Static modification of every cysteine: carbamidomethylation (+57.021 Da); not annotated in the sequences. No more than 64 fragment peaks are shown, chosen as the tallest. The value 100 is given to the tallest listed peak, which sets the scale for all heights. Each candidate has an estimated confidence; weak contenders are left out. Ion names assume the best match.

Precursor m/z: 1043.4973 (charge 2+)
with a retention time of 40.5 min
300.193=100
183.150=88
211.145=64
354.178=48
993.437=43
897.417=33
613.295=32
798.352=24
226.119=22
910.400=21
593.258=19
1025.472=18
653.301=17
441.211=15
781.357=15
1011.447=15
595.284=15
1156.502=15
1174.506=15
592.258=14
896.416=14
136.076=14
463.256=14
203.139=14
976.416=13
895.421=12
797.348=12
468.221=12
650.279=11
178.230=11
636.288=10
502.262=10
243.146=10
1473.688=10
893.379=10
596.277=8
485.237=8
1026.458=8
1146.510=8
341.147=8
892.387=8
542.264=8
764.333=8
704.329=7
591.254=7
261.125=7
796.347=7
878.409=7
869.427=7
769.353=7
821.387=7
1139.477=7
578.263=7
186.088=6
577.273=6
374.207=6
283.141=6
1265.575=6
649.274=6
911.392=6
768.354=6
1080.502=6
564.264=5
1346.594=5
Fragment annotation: 136.076: imm Y, 203.139: y2, 283.141: int. QPG, 300.193: y3, 354.178: int. PQQ, 374.207: int. YPI, 441.211: int. SPQQ, 463.256: y4, 468.221: int. PGQGQ, 485.237: b5, 595.284: b6-H2O, 596.277: b6-NH3, 613.295: b6, 878.409: b9-NH3, 895.421: b9, 1080.502: b11, 1265.575: b13, 1473.688: y14
Best hit: ATSPQQPGQGQGQQETYPIA - 90%
Formula: C88H136N26O33
Cleavages seen: 8 of 19
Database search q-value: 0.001

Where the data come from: Species in the dataset: Hordeum vulgare subsp. vulgare and Komagataella phaffii. These peptides were analyzed without prior protease digestion. Peptides were fragmented with HCD and the spectra were recorded on Orbitrap Fusion Lumos.